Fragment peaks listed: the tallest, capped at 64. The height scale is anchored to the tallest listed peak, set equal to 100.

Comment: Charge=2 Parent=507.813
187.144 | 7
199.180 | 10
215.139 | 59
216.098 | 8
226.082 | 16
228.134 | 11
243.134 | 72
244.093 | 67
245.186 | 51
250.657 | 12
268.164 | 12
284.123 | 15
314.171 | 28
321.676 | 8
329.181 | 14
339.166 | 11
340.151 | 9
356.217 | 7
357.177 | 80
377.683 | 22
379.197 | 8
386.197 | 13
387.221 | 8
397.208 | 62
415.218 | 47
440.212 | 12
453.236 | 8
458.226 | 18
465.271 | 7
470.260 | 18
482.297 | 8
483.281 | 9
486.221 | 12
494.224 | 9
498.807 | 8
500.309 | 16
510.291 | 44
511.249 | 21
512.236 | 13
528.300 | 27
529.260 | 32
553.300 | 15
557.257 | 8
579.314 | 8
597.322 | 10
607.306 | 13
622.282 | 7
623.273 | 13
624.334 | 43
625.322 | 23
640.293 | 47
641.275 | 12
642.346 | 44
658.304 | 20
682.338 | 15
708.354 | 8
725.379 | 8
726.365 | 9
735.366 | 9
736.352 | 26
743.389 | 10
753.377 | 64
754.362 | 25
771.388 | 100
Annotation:
| m/z | ion |
|---|---|
| 284.123 | b3-H2O |
| 356.217 | internal ELL |
| 387.221 | a4 |
| 397.208 | b4-H2O |
| 415.218 | b4 |
| 470.260 | internal ELLN |
| 498.807 | parent-H2O(2+) |
| 500.309 | a5 |
| 510.291 | b5-H2O |
| 528.300 | b5 |
| 624.334 | b6-H2O |
| 625.322 | b6-NH3 |
| 642.346 | b6 |
Assignment: ATELLNLLK
Probability correct: 80%
Runners-up: none
Measured neutral mass: 1013.611 Da

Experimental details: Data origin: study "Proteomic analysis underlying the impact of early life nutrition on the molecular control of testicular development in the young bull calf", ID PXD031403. Source organism: Bos taurus. Recorded for this sample: material: testes parenchyma. Proteins were proteolysed with trypsin. Instrument: Q Exactive, HCD.